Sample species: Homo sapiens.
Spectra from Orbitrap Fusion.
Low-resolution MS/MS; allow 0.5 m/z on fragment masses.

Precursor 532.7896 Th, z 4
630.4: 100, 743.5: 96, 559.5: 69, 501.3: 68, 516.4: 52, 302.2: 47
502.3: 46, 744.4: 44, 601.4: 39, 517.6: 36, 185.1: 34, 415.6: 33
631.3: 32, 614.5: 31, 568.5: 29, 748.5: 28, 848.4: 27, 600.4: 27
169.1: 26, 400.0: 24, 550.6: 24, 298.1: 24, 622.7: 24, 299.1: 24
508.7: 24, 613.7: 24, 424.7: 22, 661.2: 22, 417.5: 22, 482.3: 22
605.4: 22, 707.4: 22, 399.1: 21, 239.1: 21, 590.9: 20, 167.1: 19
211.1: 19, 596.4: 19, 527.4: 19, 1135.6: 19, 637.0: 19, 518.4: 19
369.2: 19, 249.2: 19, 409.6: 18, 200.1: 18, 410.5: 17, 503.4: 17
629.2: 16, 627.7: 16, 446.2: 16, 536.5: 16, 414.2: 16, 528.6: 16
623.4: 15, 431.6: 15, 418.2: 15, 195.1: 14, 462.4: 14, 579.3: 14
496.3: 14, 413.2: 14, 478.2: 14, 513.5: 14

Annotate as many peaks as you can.
| m/z | ion |
|---|---|
| 185.1 | y1 |
| 298.1 | y2 |
| 369.2 | y3 |
| 516.4 | y4 |
| 630.4 | y5 |
| 743.5 | y6 |
| 482.3 | b8++ |
| 1135.6 | b10 |
| 568.5 | b10++ |
| 637.0 | b11++ |
| 167.1 | y1-H2O |
| 707.4 | b6-H2O |
| 559.5 | b10-H2O++ |
| 496.3 | a4 |
| 631.3 | y5 13C |
| 744.4 | y6 13C |

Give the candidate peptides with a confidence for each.
1. R[Label:13C(6)15N(4)]PIM[Oxidation]SNHTATHILNFALR[Label:13C(6)15N(4)]	99%